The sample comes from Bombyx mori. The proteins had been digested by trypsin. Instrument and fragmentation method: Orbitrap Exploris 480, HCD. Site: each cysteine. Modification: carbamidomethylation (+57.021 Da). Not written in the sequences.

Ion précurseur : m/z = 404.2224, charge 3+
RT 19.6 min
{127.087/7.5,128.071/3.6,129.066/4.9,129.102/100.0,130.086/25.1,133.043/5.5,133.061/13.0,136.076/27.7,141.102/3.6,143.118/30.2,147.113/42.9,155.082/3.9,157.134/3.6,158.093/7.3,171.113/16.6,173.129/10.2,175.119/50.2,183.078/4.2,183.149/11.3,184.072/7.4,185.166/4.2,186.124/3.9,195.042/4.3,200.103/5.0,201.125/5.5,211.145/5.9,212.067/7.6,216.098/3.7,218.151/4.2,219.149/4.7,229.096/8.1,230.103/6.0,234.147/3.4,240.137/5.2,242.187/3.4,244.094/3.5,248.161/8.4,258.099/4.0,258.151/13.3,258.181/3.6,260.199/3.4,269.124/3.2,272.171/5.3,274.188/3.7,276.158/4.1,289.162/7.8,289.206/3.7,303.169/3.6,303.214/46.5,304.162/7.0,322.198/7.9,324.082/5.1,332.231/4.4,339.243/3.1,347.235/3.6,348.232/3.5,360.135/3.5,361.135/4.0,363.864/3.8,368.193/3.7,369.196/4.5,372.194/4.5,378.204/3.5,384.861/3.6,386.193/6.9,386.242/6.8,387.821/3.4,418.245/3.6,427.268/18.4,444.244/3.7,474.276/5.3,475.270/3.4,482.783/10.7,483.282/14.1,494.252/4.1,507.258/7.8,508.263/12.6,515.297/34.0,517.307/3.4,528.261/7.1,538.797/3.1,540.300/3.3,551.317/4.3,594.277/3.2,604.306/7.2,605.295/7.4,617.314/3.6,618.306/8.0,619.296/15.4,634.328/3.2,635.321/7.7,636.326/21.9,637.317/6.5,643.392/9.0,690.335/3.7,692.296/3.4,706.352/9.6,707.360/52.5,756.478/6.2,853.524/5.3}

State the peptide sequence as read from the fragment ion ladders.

The precursor has m/z 404.2224 and charge 3+, which gives a neutral mass of 1209.645 Da.

The y-ion series, read from the C-terminus, with a start of 19.018 (water plus a proton):
y1 175.119: +156.101 = R
y2 303.214: +128.095 = K
y3 418.245: +115.031 = D
y4 515.297: +97.052 = P
y5 643.392: +128.095 = K
y6 756.478: +113.086 = L/I
y7 853.524: +97.046 = P
The whole peptide (MH+) lies 357.13 above the last y ion, matching an unresolved gap

Partial sequence: [357.13]PLKPDKR. Read L as L or I.

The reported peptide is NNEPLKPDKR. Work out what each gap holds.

Gap 357.13 -> NNE (357.128)
Whole peptide: calculated 1209.647 Da, measured 1209.645.

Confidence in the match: 0.99
Explained peaks: y1-NH3 = 158.093 | y1 = 175.119 | b2-NH3 = 212.067 | b2 = 229.096 | y4(2+) = 258.151 | y2 = 303.214 | y5(2+) = 322.198 | int(PLK) = 339.243 | y3 = 418.245 | y7(2+) = 427.268 | y8-H2O(2+) = 482.783 | y8-NH3(2+) = 483.282 | y4 = 515.297 | y9-NH3(2+) = 540.300 | int(PLKPD) = 551.317 | y5 = 643.392 | y6 = 756.478 | y7 = 853.524